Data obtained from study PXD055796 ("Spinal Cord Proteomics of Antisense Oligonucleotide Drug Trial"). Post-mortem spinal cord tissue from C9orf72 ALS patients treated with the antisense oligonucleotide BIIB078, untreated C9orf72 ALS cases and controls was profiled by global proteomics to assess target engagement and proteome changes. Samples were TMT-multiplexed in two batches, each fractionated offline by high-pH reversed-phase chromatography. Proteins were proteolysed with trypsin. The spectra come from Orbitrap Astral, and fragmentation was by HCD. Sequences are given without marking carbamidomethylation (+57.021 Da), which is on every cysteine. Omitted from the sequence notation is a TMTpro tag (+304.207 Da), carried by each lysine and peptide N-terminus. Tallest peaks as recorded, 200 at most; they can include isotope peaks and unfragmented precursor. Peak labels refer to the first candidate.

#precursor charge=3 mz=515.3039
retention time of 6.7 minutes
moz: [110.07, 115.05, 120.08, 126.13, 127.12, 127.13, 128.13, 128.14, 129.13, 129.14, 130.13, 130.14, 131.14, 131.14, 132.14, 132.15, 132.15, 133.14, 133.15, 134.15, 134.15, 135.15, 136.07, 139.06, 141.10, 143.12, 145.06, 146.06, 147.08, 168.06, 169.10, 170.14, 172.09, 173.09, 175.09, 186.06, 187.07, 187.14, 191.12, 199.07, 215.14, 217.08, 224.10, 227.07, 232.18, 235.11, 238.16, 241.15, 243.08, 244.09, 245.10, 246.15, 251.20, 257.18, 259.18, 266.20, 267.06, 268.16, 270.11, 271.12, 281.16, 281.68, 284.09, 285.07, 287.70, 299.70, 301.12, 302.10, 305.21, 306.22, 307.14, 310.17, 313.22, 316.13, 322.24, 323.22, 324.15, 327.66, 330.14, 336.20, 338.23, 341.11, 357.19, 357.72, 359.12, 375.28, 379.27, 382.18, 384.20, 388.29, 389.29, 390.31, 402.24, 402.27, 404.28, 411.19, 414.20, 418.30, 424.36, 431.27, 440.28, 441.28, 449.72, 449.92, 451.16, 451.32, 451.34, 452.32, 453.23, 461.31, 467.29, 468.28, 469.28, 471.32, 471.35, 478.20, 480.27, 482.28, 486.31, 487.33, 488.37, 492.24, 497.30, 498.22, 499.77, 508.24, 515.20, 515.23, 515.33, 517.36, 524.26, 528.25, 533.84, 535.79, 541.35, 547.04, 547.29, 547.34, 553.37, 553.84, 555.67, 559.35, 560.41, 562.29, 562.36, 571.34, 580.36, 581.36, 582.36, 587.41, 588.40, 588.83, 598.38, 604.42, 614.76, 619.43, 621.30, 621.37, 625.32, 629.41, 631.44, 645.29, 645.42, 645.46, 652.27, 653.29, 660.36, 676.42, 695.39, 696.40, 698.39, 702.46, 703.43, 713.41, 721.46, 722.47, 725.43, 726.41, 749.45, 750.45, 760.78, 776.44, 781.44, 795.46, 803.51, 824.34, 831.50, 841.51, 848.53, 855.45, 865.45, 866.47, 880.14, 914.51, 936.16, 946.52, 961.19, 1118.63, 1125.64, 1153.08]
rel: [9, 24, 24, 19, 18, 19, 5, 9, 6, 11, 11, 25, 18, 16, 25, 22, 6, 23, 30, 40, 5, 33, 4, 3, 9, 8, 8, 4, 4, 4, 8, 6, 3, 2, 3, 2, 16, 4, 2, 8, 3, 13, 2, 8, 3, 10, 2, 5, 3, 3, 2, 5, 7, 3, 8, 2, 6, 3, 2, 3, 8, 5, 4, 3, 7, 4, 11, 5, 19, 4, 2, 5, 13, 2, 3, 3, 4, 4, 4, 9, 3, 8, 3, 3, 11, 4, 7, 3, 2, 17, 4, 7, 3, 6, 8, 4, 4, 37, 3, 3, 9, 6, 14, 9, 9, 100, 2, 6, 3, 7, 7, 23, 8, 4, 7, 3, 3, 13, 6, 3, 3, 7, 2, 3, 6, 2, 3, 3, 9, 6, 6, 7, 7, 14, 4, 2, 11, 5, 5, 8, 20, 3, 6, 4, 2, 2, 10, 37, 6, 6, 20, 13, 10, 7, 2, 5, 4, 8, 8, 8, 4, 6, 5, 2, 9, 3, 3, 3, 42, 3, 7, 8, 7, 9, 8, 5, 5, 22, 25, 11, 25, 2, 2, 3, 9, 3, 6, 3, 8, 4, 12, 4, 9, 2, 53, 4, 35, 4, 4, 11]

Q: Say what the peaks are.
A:
451.32	y1 +K
598.38	y2 +F
299.70	y2++
713.41	y3 +D
418.30	b1 +L
517.36	b2 +V
588.40	b3 +A
645.42	b4 +G
702.46	b5 +G
831.50	b6 +E
946.52	b7 +D
581.36	y2-NH3
390.31	a1
560.41	a3
244.09	int GGE
284.09	int GED-H2O
302.10	int GED
359.12	int GGED
120.08	imm F
305.21	cleaved tag
126.13	reporter ion
127.12	reporter ion
127.13	reporter ion
128.13	reporter ion
128.14	reporter ion
129.13	reporter ion
129.14	reporter ion
130.13	reporter ion
130.14	reporter ion
131.14	reporter ion
131.14	reporter ion
132.14	reporter ion
132.15	reporter ion
132.15	reporter ion
133.14	reporter ion
133.15	reporter ion
134.15	reporter ion
134.15	reporter ion
135.15	reporter ion
452.32	y1 isotope
582.36	y2-NH3 isotope

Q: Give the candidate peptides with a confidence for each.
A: LVAGGEDFK
Confidence: very high

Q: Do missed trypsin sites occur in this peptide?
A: Missed cleavages: none.